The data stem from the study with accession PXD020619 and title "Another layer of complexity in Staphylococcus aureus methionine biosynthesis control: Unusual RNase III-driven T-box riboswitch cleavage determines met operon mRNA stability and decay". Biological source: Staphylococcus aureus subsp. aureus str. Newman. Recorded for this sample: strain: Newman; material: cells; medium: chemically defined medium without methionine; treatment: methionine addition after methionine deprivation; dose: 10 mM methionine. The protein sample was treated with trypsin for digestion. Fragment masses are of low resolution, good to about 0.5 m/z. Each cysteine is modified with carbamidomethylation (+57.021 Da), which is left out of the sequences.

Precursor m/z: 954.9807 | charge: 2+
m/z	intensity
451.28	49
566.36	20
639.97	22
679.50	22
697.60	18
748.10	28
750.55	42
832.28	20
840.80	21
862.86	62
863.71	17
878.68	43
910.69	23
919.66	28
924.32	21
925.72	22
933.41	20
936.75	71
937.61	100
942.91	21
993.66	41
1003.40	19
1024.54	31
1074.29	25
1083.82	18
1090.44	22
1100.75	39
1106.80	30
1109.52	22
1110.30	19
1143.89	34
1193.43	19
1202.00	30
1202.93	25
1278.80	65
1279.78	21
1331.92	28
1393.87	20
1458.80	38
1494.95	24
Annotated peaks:
451.28,y3
566.36,y4
679.50,y5
750.55,y6
878.68,y7
993.66,y8
1106.80,y9
1278.80,y11
639.97,y11++
1393.87,y12
697.60,y12++
1494.95,y13
748.10,y13++
862.86,y15++
919.66,y16++
1458.80,b14
910.69,y16-H2O++
1279.78,y11 isotope
Best match: ALTETDGDIDKAIDYLR
Conf.: high
Mods: none
Calculated mass: 1907.9476 Da
Mass error: -0.4 ppm
Bond coverage: 12 of 16
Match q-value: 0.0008
Taxon: Staphylococcus aureus
Observed mass: 1907.947 Da
Stretches of unproven order: T3-E4, G7-D8, Y15-R17